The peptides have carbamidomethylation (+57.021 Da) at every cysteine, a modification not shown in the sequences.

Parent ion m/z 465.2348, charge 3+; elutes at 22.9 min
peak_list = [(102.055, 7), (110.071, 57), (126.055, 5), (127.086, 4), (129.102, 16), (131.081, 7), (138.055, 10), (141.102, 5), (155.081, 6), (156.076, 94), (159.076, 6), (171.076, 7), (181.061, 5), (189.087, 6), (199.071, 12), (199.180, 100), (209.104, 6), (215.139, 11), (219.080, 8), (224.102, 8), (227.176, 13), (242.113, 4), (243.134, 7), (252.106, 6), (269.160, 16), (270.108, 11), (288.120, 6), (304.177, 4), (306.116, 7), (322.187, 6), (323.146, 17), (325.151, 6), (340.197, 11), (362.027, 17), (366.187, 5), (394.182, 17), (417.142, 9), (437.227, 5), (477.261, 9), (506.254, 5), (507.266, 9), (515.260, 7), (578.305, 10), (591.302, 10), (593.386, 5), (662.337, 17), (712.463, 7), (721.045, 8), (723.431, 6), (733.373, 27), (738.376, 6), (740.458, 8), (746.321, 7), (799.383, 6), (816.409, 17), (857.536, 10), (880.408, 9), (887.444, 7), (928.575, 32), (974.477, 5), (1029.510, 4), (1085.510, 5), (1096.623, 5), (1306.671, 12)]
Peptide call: LIESAM(+15.99)AANHALH
Assignment confidence: 99%
Monoisotopic mass: 1392.6820 Da; Precursor error: +0.4 ppm; Protein: Putative 2C-like protein phosphatase (PA4673.14, C6JW52); Residues: 109-121; Taxon: Pseudomonas aeruginosa; Peptide ends: one end was not made by the enzyme; Order not fixed by the main ion series: E3-A5
Peaks accounted for:
E immonium 102.055
H immonium 110.071
int(SA-28) 131.081
y1 156.076
int(SA) 159.076
a2 199.180
int(HA) 209.104
int(IE-28) 215.139
int(AM(+15.99)) 219.080
b2 227.176
int(IE) 243.134
y2 269.160
int(ESA-18) 270.108
int(ESA) 288.120
y3-18 322.187
int(ANH) 323.146
y3 340.197
int(AANH) 394.182
y4 477.261
y5 591.302
y6 662.337
y7 733.373
y8-64 816.409
y8 880.408
y9-64 887.444
y10-64 974.477

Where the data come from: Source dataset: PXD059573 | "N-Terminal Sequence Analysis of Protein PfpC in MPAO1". Material from Pseudomonas aeruginosa PAO1 was analysed. Recorded for this sample: strain: MPAO1; extract: in-gel protease digest. Digestion was done with chymotrypsin. The measurements were made on Q Exactive HF.